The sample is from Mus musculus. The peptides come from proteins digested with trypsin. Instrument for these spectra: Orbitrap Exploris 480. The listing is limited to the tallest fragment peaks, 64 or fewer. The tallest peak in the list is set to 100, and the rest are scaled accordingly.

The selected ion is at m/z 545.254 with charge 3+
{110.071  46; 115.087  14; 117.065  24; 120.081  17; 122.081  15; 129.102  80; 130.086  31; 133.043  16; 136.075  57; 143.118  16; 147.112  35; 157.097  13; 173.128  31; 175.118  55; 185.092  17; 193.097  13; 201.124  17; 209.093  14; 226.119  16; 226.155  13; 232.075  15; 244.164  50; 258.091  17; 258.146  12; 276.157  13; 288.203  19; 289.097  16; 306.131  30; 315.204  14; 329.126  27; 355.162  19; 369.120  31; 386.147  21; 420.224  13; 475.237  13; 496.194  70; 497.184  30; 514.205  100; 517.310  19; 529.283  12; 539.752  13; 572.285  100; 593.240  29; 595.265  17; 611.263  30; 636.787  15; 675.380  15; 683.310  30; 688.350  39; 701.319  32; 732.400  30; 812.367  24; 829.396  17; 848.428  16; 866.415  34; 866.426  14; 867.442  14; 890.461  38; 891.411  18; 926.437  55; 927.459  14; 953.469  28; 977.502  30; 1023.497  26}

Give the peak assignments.
147.11: y1, 244.16: y2, 315.20: y3, 475.24: y4, 572.29: y5, 701.32: y6, 829.40: y7, 926.44: y8, 1023.50: y9, 226.12: b2, 386.15: b3, 514.21: b4, 611.26: b5, 129.10: y1-H2O, 130.09: y1-NH3, 226.16: y2-H2O, 683.31: y6-H2O, 812.37: y7-NH3, 209.09: b2-NH3, 369.12: b3-NH3, 496.19: b4-H2O, 497.18: b4-NH3, 593.24: b5-H2O, 232.08: internal-C[Carbamidomethyl]A, 258.09: internal-PC[Carbamidomethyl], 289.10: internal-C[Carbamidomethyl]Q, 329.13: internal-PC[Carbamidomethyl]A, 355.16: internal-PQE, 420.22: internal-QPPP, 133.04: immonium C(cam)

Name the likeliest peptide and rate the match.
QPC[Carbamidomethyl]QPPPQEPC[Carbamidomethyl]APK - very high, 99%
Likely co-fragmented peptide: LSGTGSAGATIR [z=2] - 175.12: y1, 201.12: b2, 258.15: b3, 288.20: y2, 517.31: y5, 675.38: y7, 732.40: y8, 890.46: y10, 977.50: y11